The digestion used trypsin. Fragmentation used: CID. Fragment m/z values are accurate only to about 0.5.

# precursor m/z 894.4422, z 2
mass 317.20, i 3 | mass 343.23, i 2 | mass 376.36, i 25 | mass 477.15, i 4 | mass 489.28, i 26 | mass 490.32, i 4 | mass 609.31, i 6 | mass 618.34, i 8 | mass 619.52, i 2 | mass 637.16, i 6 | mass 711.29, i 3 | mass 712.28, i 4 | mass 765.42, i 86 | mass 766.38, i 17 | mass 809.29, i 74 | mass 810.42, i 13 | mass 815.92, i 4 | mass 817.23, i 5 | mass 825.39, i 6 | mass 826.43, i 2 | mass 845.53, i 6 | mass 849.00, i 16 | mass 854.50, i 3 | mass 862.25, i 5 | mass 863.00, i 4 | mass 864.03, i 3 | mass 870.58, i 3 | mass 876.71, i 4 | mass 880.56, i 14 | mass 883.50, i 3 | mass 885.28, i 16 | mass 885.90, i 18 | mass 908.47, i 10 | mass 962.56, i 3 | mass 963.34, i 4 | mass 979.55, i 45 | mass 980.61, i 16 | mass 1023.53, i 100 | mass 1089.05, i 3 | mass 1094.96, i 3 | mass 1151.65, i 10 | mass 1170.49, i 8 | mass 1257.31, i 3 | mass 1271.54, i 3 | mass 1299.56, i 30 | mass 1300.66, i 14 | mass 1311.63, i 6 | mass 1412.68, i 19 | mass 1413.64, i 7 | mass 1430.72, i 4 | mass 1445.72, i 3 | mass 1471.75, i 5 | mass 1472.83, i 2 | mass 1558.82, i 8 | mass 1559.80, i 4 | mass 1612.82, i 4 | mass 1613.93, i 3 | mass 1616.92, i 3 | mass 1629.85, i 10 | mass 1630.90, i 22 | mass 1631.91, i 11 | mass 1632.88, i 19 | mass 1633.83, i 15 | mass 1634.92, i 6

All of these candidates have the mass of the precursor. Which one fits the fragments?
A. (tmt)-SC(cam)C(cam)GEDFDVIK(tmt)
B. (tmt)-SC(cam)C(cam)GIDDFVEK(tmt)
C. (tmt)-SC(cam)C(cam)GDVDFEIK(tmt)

C, peptide (tmt)-SC(cam)C(cam)GDVDFEIK(tmt). The number of matched b and y ions is 11 for A, 9 for B and 19 for C.

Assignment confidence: confident, 99%
Annotation: 317.20 = b1; 376.36 = y1; 477.15 = b2; 489.28 = y2; 609.31 = a3; 618.34 = y3; 619.52 = y3 13C; 637.16 = b3; 765.42 = y4; 766.38 = y4 13C; 809.29 = b5; 810.42 = b5 13C; 880.56 = y5; 885.28 = parent-H2O²⁺; 908.47 = b6; 962.56 = y6-NH3; 979.55 = y6; 980.61 = y6 13C; 1023.53 = b7; 1151.65 = y8; 1170.49 = b8; 1271.54 = a9; 1299.56 = b9; 1300.66 = b9 13C; 1311.63 = y9; 1412.68 = b10; 1413.64 = b10 13C; 1471.75 = y10; 1472.83 = y10 13C